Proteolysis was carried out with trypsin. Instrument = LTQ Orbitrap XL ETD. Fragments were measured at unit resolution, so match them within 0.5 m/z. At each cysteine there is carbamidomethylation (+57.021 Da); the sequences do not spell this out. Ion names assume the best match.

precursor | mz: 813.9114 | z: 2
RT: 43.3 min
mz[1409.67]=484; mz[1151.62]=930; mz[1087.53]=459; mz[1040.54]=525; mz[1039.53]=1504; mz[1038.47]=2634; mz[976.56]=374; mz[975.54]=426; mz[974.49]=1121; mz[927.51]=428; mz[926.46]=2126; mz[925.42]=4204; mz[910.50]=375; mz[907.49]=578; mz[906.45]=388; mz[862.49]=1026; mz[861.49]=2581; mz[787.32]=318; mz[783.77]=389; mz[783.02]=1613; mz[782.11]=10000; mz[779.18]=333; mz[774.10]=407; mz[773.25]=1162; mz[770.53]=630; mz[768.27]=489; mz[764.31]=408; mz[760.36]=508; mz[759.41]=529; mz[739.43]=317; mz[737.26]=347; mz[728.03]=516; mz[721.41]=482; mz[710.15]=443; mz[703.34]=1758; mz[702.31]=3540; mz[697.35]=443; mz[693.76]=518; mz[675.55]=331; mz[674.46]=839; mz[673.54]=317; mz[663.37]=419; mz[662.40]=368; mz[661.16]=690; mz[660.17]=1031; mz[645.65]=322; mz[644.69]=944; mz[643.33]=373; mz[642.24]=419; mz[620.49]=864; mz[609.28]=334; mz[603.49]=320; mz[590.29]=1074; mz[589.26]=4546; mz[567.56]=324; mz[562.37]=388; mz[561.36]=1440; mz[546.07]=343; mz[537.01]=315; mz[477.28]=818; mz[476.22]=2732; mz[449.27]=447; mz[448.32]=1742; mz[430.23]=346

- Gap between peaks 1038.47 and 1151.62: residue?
  The two peaks differ by 113.15; this matches leucine or isoleucine (L/I), residue mass 113.08.

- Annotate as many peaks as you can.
  448.32 = y(4)+, 620.49 = y(6)+ +TA, 721.41 = y(7)+ +T, 925.42 = y(9)+ +GM(+15.99), 1038.47 = y(10)+ +I, 1151.62 = y(11)+ +L, 644.69 = y(12)++ +H, 476.22 = b(5)+, 589.26 = b(6)+ +L, 702.31 = b(7)+ +I, 759.41 = b(8)+ +G, 906.45 = b(9)+ +M(+15.99), 1409.67 = b(14)+, 430.23 = y(4)-H2O+, 907.49 = y(9)-H2O+, 561.36 = a(6)+, 674.46 = a(7)+, 449.27 = y(4)+ isotope, 477.28 = b(5)+ isotope, 590.29 = b(6)+ isotope, 926.46 = y(9)+ isotope, 1039.53 = y(10)+ isotope

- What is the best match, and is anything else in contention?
  (-17.03)-QLGGHLIGM(+15.99)TTATEAK - confident